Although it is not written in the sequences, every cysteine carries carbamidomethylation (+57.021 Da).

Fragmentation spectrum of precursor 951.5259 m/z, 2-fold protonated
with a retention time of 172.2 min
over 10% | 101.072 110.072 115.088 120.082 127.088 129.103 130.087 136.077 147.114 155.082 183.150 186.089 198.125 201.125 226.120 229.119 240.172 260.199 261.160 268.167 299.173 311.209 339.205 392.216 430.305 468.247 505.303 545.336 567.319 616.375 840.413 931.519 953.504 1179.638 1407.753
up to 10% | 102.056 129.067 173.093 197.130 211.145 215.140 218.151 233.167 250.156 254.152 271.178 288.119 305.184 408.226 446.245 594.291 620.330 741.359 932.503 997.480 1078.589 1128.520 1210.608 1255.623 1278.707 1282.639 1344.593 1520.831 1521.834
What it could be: {"GVPQIEVTFSLDAN(deam)GILK": 0.90}
Mods: deamidation on N14 | Elemental formula: C86H140N20O28 | Monoisotopic mass: 1901.0146 Da | Error: +11.9 ppm | Protein match: Endoplasmic reticulum chaperone BIP (KAR2, A0A1D8PG96) | Location: 512-529 | Taxon: Candida albicans | Measured neutral mass: 1901.037 Da | Residues whose order the peaks leave open: G1-P3, S10-D12, G15-I16
Assigned peaks: internal-PQI 339.205, imm F 120.082, a2 129.103, y1 147.114, internal-PQIE 468.247, y11 1179.638, y4 430.305, y13 1407.753, y1-NH3 130.087, b9-H2O 953.504, y2 260.199, y6 616.375, y9 931.519, internal-PQIEV 567.319, y5 545.336, imm Q 101.072, y10 1078.589, y14 isotope 1521.834, y12 1278.707, y14 1520.831, b3 254.152, imm E 102.056

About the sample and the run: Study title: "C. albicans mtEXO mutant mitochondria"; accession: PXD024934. Organism of origin: Candida albicans. The sample: material: isolated mitochondria; extract: FASP trypsin digest. The proteins had been digested by trypsin. The mass spectrometer used was LTQ Orbitrap Elite, with HCD as the fragmentation method.